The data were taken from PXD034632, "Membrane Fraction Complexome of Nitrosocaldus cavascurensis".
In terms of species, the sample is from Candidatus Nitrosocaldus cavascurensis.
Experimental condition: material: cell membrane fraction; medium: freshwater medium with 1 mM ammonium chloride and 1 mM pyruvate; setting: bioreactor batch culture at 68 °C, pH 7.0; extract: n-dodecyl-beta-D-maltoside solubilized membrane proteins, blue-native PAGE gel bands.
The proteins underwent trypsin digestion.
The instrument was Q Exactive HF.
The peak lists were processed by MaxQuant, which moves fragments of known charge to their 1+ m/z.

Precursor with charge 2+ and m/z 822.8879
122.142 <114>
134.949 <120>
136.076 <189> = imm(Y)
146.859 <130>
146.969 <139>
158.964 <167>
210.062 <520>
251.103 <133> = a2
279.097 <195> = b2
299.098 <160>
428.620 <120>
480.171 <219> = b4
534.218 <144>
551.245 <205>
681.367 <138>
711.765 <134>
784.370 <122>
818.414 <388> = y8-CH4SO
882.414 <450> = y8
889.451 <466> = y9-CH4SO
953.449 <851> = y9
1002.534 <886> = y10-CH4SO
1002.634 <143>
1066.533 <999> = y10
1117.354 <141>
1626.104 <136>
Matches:
#1 YDNSVIAGAFDM(+15.99)LGR (confidence 90%)
Formula: C71H109N19O24S
Calculated mass: 1643.7614 Da
Intensity explained: 64%
Source protein: Putative subtilase family protein (NCAV_0189, A0A2K5AP55)
Location: 1302-1316
Observed mass: 1643.761 Da
Cleavage: one end was not made by the enzyme
Order not shown by the fragments: Y1-D2, N3-S4, G8-R15